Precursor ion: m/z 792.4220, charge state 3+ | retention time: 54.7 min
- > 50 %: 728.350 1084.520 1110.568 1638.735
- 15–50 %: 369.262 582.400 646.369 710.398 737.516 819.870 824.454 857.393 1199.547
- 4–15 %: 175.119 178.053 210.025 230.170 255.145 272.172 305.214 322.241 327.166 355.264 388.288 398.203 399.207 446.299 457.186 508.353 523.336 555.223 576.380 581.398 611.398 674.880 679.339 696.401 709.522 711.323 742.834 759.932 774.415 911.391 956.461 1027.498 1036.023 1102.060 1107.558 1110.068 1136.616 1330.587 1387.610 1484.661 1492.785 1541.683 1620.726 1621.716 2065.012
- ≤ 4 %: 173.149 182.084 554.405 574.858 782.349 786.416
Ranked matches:
  [+304.2071]-K[+304.2071]PGPGMN[+0.9840]GAVEPC[+57.0215]AQPR (99%)
PTMs: a TMTpro tag on the N-terminus, a TMTpro tag on K1, deamidation on N7 and carbamidomethylation on C13
Monoisotopic mass: 2374.2383 Da
Share of listed intensity explained: 65%
Protein: Na(+)/H(+) exchange regulatory cofactor NHE-RF3 (Pdzk1, Q9JIL4)
Location: 118-134
Ion assignments:
175.12	y1
272.17	y2
728.35	y6
857.39	y7
956.46	y8
1027.50	y9
1084.52	y10
1199.55	y11
1330.59	y12
1387.61	y13
1484.66	y14
742.83	y14++
1541.68	y15
1638.74	y16
819.87	y16++
737.52	b1
369.26	b1++
446.30	b3++
523.34	b5++
646.37	b7++
674.88	b8++
710.40	b9++
759.93	b10++
824.45	b11++
255.15	y2-NH3
711.32	y6-NH3
1620.73	y16-H2O
1621.72	y16-NH3
709.52	a1
786.42	prec-H2O+++
457.19	int PC[+57.0215]AQ
555.22	int PGPGMN[+0.9840]
305.21	cleaved tag

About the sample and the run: Organisms in this study: Acyrthosiphon pisum and Mus musculus. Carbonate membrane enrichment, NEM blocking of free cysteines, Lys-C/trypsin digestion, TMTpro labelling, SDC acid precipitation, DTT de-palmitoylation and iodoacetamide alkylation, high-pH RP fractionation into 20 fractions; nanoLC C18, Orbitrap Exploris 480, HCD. The sample: material: tissue membrane protein fraction (pooled TMT mix of six tissues); tmt channels: kidney, heart, brain, liver, brown adipose tissue, white adipose tissue (2 replicates each), tissue mixture; extract: SDC-ACE enriched de-palmitoylated peptides; method: TMTpro labelling, high pH RP fractionation, Orbitrap Exploris 480, HCD; fraction: high pH fraction 05. Digestion protease: trypsin. Fragmented by HCD.